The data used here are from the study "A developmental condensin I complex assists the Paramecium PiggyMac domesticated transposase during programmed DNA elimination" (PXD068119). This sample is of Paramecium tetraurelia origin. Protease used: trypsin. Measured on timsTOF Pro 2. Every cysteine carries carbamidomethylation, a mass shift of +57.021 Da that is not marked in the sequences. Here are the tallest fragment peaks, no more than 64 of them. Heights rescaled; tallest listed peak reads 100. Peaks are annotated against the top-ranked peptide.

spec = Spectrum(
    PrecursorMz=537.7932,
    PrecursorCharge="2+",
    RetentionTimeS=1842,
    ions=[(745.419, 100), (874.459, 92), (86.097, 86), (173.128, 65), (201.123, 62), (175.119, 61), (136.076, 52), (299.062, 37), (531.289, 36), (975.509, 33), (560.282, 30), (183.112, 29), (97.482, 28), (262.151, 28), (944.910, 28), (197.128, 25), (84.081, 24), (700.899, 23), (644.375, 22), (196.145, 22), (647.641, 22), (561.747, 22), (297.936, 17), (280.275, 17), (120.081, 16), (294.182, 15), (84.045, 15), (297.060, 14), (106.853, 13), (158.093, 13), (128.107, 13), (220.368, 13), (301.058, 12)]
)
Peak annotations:
y1 +R: 175.119
y4 +DQI: 531.289
y5 +I: 644.375
y6 +T: 745.419
y7 +E: 874.459
y8 +T: 975.509
b2 +VT: 201.123
y1-NH3: 158.093
b2-H2O: 183.112
a2: 173.128
imm. E-H2O: 84.045
imm. L/I: 86.097
Sequences that fit:
* VTETIDQIR | very strong, 99%
Error: +0.1 ppm
Backbone bonds with an ion: 6 of 8
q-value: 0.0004
Measured neutral mass: 1073.572 Da